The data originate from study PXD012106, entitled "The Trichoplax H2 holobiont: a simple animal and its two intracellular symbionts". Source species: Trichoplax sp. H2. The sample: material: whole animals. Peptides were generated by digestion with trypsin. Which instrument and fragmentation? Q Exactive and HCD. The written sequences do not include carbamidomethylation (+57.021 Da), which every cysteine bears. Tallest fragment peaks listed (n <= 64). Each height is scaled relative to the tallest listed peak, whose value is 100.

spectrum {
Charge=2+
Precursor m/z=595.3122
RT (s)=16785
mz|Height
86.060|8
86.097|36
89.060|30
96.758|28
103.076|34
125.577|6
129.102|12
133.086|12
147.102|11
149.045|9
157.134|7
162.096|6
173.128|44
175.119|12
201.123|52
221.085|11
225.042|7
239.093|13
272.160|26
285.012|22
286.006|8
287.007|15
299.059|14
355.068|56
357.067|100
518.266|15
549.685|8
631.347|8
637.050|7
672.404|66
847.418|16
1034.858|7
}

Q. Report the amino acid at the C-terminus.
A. R, that is, arginine.

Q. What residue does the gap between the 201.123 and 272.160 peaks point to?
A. The difference is 71.037, which corresponds to alanine (A), residue mass 71.037.

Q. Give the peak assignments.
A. 201.12 [b(2)+]; 173.13 [a(2)+]; 86.10 [imm(L/I)]; 272.16 [b(3)+]; 847.42 [y(8)+]; 518.27 [y(5)+]; 175.12 [y(1)+]; 631.35 [y(6)+]

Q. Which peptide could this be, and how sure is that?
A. SLAADTIASNAR
Match probability: 0.99
Lower-ranked matches: -

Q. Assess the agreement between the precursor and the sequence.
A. The calculated m/z comes out at 595.3122, for an error of 0.0 ppm.

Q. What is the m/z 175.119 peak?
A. The peak at m/z 175.119 is the ion y(1)+, which here means the last residue (R), charge 1+.